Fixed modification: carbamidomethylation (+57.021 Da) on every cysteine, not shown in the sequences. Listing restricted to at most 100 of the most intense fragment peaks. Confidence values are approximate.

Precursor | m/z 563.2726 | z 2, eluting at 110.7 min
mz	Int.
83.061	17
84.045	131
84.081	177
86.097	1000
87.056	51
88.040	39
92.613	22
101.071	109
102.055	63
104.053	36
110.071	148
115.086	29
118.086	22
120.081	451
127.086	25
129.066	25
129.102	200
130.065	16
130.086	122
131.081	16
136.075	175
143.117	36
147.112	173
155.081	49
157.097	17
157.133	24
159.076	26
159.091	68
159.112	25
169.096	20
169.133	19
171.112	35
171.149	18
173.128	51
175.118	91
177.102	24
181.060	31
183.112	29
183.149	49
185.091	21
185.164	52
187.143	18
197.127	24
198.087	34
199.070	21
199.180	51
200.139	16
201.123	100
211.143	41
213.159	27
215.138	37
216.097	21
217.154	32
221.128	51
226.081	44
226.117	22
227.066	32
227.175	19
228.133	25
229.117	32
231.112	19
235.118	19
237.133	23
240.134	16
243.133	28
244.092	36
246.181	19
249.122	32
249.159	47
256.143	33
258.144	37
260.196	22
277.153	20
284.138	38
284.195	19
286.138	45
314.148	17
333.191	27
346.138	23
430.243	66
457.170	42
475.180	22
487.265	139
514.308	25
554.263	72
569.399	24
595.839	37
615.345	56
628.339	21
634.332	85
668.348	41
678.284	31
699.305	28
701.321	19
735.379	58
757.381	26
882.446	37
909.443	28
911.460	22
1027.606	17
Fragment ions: 84.05 Imm-Q-NH3, 84.08 Imm-K-NH3, 88.04 Imm-D, 101.07 a1, 120.08 Imm-F, 129.10 y1-H2O, 130.09 y1-NH3, 147.11 y1, 159.09 Imm-W, 216.10 a2, 226.08 b2-H2O, 227.07 b2-NH3, 244.09 b2, 333.19 y2, 430.24 y3, 475.18 b4-NH3, 487.27 y4, 554.26 precursor-H2O^2+, 634.33 y5, 678.28 b6-H2O, 735.38 y6, 882.45 y7
Suggested sequence: QDFTFGPWK (0.99)
PTMs: none
Theoretical neutral mass: 1124.5291 Da
Intensity explained: 37%
Cleavages seen: 7 of 8
Observed mass: 1124.531 Da

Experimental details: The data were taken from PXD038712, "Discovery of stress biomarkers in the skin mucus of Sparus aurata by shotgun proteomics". This one is from Sparus aurata. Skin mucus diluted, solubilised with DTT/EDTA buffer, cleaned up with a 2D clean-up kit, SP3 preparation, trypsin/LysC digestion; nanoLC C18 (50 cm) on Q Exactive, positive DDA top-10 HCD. The peptides come from proteins digested with trypsin. Recorded on Q Exactive.